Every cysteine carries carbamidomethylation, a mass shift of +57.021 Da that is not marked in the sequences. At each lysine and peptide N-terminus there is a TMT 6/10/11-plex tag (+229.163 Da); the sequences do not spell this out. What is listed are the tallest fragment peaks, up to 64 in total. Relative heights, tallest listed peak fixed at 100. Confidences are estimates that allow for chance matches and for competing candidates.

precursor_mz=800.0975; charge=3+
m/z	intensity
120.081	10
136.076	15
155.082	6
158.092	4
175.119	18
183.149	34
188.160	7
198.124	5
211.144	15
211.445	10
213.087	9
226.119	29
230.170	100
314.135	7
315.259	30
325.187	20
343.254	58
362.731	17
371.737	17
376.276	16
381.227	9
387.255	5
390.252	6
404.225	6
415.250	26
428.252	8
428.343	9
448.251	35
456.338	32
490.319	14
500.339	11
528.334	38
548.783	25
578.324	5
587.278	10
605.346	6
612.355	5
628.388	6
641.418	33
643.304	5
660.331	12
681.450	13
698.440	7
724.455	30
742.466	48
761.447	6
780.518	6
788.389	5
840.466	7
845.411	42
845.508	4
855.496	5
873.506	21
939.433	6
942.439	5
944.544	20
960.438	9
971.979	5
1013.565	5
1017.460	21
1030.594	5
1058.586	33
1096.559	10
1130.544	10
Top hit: LLPQVMYLDGYDRDNK
How sure: 0.98
Chemical formula: C102[13C]8H174N24[15N]2O31S; Calculated monoisotopic mass: 2397.2768 Da; Precursor mass error: -2.6 ppm; Cleavages seen: 9 of 15; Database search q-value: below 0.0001; Measured neutral mass: 2397.271 Da; Order not fixed by the main ion series: P3-Q4, M6-D9, G10-D12
Explained peaks:
  376.276 y1
  490.319 y2
  605.346 y3
  761.447 y4
  381.227 y4²⁺
  1096.559 y7
  548.783 y7²⁺
  971.979 y14²⁺
  343.254 b1
  456.338 b2
  681.450 b4
  780.518 b5
  315.259 a1
  428.343 a2
  325.187 PQV internal
  136.076 imm. Y
  230.170 intact tag
Apparently also in the isolation window: GQILTMANPIIGNGGAPDTTAR [z=3] - y1 175.119, b2 415.250, y4 448.251, b3 528.334, b4 641.418, y6 660.331, b5 742.466, y8 788.389, y9 845.411, b6 873.506, b7 944.544, b8 1058.586

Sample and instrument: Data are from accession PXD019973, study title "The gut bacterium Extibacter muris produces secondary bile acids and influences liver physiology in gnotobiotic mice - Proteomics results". In terms of species, the sample is from Mus musculus. Sample details: material: liver. Proteolytic enzyme: trypsin. Which instrument? Q Exactive HF.